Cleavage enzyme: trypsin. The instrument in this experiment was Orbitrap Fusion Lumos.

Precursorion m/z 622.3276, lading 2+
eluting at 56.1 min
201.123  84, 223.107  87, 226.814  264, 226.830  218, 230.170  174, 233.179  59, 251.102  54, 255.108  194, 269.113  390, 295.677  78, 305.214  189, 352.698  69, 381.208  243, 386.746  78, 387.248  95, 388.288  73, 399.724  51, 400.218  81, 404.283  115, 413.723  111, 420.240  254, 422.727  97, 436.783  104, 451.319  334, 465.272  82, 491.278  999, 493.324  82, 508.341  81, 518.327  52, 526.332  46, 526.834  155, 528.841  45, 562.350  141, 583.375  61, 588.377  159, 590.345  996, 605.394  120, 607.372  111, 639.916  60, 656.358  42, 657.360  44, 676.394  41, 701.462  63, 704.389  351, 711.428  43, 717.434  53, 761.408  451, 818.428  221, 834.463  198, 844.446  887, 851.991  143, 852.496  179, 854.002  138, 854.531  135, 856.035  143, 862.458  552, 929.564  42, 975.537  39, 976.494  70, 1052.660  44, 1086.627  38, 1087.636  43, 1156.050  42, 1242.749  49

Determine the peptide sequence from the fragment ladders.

The neutral mass calculated from the precursor m/z 622.3276 and charge 2+ is 1242.641 Da.

b series | from N-terminus | start H+ (1.007):
b1 420.240: +419.233 = D with the terminal +304.21
b2 491.278: +71.038 = A
b3 590.345: +99.067 = V
b4 704.389: +114.044 = N
b5 761.408: +57.019 = G
b6 862.458: +101.050 = T
b7 975.537: +113.079 = L/I
Mass difference, last b ion to MH+ minus H2O: 250.10 = a gap that may be S + Y (this step gives no order)

That gives (+304.21)-DAVNGTL(250.10 Da); these steps do not settle the rest. L stands for leucine or isoleucine, which have the same mass.

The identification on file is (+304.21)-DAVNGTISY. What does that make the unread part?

Gap 250.10 -> SY (250.095)
Peptide mass: 1242.642 Da (calculated).

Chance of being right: 0.99
Peak identities: 201.123 int(IS); 251.102 y2-H2O; 269.113 y2; 305.214 intact tag; 420.240 b1; 491.278 b2; 562.350 a3; 590.345 b3; 676.394 a4; 704.389 b4; 761.408 b5; 834.463 a6; 844.446 b6-H2O; 862.458 b6; 975.537 b7